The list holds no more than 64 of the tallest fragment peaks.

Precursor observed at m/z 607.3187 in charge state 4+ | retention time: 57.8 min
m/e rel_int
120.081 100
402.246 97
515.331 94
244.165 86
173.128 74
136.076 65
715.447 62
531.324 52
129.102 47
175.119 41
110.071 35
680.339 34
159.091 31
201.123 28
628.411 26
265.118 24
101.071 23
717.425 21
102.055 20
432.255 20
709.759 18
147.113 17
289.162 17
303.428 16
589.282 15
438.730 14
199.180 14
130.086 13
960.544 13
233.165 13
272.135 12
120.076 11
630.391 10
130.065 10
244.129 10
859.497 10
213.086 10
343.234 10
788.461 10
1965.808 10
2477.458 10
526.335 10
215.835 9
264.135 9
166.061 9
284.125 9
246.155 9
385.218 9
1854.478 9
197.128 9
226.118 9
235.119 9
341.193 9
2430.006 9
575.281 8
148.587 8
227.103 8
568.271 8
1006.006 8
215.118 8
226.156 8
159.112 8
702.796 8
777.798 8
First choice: HQATLELTESGVEATAASVVSVAR
Estimated confidence: 90%
Other possibilities: -
Modified residues: none
Molecular formula: C102H172N30O38
Monoisotopic mass: 2425.2449 Da
Error: +0.3 ppm
Explained intensity: 22%
Backbone bonds with an ion: 10 of 23
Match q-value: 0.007
Precursor neutral mass: 2425.246 Da
Residues the ladder does not order: H1-E6, L7-A14, S21-V22
Ions assigned: imm Q at 101.071; imm E at 102.055; imm H at 110.071; y1 at 175.119; y2 at 246.155; y4 at 432.255; b8-H2O^2 at 438.730; y5 at 531.324; b11-H2O^2 at 575.281; y6 at 630.391; b6 at 680.339; y7 at 717.425; y8 at 788.461; y9 at 859.497; y10 at 960.544

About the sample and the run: The enzyme used for digestion was trypsin. Instrument = Q Exactive HF-X.